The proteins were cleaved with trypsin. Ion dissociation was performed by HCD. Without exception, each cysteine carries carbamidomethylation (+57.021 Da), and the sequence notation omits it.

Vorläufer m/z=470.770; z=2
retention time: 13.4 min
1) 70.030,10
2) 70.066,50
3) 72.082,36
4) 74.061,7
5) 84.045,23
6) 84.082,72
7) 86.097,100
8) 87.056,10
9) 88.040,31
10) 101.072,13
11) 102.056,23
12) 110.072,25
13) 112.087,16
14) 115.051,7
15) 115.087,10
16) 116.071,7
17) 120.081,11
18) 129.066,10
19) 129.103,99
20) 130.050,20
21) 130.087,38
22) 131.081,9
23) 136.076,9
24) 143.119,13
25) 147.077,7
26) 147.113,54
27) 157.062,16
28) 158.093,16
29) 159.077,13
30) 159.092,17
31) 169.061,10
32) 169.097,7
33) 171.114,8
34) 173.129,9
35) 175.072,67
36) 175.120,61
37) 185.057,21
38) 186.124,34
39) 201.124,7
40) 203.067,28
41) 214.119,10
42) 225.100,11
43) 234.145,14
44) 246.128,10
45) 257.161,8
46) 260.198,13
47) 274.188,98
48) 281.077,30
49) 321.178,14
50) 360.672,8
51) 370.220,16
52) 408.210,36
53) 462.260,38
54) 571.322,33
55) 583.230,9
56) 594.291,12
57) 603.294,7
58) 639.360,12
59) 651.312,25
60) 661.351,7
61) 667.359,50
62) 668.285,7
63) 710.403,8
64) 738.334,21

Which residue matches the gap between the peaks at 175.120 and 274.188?
The gap equals 99.068 and corresponds to valine (V), which has a residue mass of 99.068.

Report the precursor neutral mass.
The expression (m/z − 1.00728) × 2 evaluates to 939.525 Da.

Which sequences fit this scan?
NVRPAEVR
Certainty: 0.95
Could also be: none close

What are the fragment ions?
- Imm-P, 70.066
- Imm-V, 72.082
- Imm-E-H2O, 84.045
- a1, 87.056
- Imm-E, 102.056
- Imm-R-NH3, 112.087
- y1-NH3, 158.093
- y1, 175.120
- a2, 186.124
- b2, 214.119
- y2-NH3, 257.161
- y2, 274.188
- b3, 370.220
- parent-NH3^2, 462.260
- y5, 571.322
- a6, 639.360
- b6, 667.359
- y6-NH3, 710.403

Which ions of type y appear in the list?
y1, y2 and y5.

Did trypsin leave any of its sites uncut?
It has none.

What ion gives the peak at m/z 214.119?
m/z 214.119, ion b2, the first 2 residues (NV), charge 1+.